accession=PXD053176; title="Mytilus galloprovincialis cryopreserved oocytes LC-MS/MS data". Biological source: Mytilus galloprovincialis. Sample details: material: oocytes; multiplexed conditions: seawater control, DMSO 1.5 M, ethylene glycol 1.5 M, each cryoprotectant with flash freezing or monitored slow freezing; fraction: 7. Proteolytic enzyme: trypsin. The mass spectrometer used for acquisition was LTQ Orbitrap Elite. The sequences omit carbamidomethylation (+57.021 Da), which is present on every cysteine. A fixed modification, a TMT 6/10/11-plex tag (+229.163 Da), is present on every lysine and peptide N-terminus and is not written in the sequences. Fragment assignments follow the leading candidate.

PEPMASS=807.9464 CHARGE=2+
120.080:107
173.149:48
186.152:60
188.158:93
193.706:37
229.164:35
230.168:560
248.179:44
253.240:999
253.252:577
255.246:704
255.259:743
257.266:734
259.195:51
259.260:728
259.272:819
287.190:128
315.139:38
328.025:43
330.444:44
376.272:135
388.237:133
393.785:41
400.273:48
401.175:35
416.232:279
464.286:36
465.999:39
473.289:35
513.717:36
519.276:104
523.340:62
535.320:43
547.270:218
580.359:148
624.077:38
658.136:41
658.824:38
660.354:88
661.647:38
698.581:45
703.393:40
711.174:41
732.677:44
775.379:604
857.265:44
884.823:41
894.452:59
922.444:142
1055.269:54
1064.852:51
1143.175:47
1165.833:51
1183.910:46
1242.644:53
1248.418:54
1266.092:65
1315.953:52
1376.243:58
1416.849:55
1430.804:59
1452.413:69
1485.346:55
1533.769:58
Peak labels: y1 (376.27) | y2 (523.34) | y3 (580.36) | b1 (287.19) | b2 (416.23) | b3 (547.27) | b4 (660.35) | b5 (775.38) | b6 (922.44) | a1 (259.20) | a2 (388.24) | a3 (519.28) | a6 (894.45) | imm(F) (120.08) | cleaved tag (230.17)
First choice: GEMLDFLGFK
Match confidence: 0.99
Could also be: n/a
Modifications: only the fixed ones | Molecular formula: C70[13C]8H121N13[15N]2O19S | Monoisotopic mass: 1613.8893 Da | Precursor neutral mass: 1613.878 Da